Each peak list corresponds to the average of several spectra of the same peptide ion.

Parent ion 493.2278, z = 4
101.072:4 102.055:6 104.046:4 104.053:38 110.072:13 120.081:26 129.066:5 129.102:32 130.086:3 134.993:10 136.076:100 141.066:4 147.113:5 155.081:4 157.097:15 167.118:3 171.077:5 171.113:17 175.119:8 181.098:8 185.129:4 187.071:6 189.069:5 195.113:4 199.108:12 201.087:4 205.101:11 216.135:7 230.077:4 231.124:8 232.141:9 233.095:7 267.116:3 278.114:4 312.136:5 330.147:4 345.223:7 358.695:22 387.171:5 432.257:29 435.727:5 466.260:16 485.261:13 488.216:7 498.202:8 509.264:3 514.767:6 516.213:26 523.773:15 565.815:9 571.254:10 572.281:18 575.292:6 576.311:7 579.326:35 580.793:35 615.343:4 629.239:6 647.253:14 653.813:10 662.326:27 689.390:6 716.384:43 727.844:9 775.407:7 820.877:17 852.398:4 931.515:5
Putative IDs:
1) PTMGEMYNDSKHFSIGR (0.99)
Mods: none; Backbone bonds with an ion: 14 of 16; Order not shown by the fragments: P1-T2, S10-K11
Matched peaks:
175.119  y1
232.141  y2
345.223  y3
432.257  y4
579.326  y5
716.384  y6
358.695  y6++
931.515  y8
466.260  y8++
523.773  y9++
580.793  y10++
662.326  y11++
727.844  y12++
820.877  y14++
199.108  b2
330.147  b3
387.171  b4
516.213  b5
647.253  b6
514.767  y9-H2O++
572.281  y10-NH3++
653.813  y11-NH3++
181.098  b2-H2O
312.136  b3-H2O
498.202  b5-H2O
629.239  b6-H2O
171.113  a2
488.216  a5
187.071  internal-GE
189.069  internal-MG
205.101  internal-TM-CO
216.135  internal-SK
230.077  internal-ND
233.095  internal-TM
278.114  internal-YN
102.055  imm. E
104.053  imm. M
110.072  imm. H
120.081  imm. F
136.076  imm. Y

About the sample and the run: Sample from Escherichia coli. Fragmentation was carried out by HCD.